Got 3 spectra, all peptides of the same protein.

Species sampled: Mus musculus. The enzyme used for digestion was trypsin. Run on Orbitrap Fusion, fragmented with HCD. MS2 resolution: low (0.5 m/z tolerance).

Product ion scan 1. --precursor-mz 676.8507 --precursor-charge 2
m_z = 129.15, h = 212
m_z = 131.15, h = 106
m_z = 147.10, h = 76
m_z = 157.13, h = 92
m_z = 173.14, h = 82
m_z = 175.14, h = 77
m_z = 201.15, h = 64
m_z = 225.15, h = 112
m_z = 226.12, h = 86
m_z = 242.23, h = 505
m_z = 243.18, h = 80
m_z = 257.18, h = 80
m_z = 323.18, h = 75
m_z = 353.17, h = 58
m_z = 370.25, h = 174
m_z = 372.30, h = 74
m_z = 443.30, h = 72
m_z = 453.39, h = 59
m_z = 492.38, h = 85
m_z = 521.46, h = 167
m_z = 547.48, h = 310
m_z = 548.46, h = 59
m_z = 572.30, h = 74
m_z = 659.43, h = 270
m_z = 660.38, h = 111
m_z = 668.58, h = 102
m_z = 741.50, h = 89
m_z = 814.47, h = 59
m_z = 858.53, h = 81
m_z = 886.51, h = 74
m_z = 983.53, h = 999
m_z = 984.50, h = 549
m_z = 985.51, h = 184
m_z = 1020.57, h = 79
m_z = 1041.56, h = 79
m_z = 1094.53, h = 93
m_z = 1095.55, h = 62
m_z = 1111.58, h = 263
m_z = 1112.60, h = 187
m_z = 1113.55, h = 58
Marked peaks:
175.14 → y1 +R
443.30 → y4 +NGP
572.30 → y5 +E
659.43 → y6 +S
886.51 → y8 +NL
983.53 → y9 +P
492.38 → y9++
1111.58 → y10 +Q
242.23 → b2 +LQ
370.25 → b3 +Q
157.13 → y1-H2O
1094.53 → y10-NH3
547.48 → y10-H2O++
225.15 → b2-NH3
353.17 → b3-NH3
660.38 → y6 13C
984.50 → y9 13C
1095.55 → y10-NH3 13C
1112.60 → y10 13C
Match: LQQPNLSENGPR
Match probability: 99%

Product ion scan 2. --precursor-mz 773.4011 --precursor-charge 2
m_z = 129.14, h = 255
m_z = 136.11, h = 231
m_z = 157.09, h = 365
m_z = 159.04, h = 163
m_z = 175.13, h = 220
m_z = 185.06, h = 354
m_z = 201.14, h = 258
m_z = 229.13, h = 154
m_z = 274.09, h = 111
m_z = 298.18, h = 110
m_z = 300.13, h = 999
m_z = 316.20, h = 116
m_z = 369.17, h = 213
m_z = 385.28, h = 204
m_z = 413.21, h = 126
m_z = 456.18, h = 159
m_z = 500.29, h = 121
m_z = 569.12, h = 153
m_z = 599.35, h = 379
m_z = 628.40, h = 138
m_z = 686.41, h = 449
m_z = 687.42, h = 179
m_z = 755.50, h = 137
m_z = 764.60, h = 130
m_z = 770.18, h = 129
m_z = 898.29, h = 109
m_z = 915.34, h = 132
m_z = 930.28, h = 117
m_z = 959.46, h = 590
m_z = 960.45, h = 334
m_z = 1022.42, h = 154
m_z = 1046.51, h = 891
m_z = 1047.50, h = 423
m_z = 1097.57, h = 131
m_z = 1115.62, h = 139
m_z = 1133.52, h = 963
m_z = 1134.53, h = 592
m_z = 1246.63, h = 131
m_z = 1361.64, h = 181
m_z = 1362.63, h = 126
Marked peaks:
175.13 → y1 +R
274.09 → y2 +V
599.35 → y5 +PEV
686.41 → y6 +S
959.46 → y8 +WS
1046.51 → y9 +S
1133.52 → y10 +S
1246.63 → y11 +L
1361.64 → y12 +D
185.06 → b2 +AL
300.13 → b3 +D
413.21 → b4 +L
500.29 → b5 +S
1115.62 → y10-H2O
569.12 → b6-H2O
385.28 → a4
157.09 → a2 or y1-H2O
764.60 → precursor-H2O++
159.04 → W immonium
687.42 → y6 13C
960.45 → y8 13C
1047.50 → y9 13C
1134.53 → y10 13C
1362.63 → y12 13C
Match: ALDLSSWSSPEVVR
Match probability: 99%

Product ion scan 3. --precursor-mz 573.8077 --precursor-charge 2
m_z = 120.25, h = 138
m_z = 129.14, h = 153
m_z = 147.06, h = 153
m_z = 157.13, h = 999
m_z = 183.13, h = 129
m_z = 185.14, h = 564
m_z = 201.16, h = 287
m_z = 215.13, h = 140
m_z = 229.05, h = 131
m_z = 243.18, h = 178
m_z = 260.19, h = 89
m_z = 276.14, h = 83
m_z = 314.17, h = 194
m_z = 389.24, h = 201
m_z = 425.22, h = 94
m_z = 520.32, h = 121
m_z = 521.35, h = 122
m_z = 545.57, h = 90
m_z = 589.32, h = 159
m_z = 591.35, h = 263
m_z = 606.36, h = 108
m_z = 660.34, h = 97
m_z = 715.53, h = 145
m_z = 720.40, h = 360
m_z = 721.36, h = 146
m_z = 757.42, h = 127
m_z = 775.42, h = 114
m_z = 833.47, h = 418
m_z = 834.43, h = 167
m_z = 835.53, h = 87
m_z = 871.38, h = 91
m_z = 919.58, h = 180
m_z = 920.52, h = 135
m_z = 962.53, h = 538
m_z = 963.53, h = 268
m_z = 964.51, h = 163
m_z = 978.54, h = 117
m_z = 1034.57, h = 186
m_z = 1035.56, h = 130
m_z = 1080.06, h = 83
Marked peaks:
147.06 → y1 +K
276.14 → y2 +E
389.24 → y3 +L
520.32 → y4 +M
591.35 → y5 +A
720.40 → y6 +E
833.47 → y7 +L
962.53 → y8 +E
185.14 → b2 +AL
314.17 → b3 +E
871.38 → b8
129.14 → y1-H2O
157.13 → a2
721.36 → y6 13C
834.43 → y7 13C
963.53 → y8 13C
Match: ALELEAMLEK
Match probability: 99%

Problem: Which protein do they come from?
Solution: Pericentrin (Pcnt, P48725).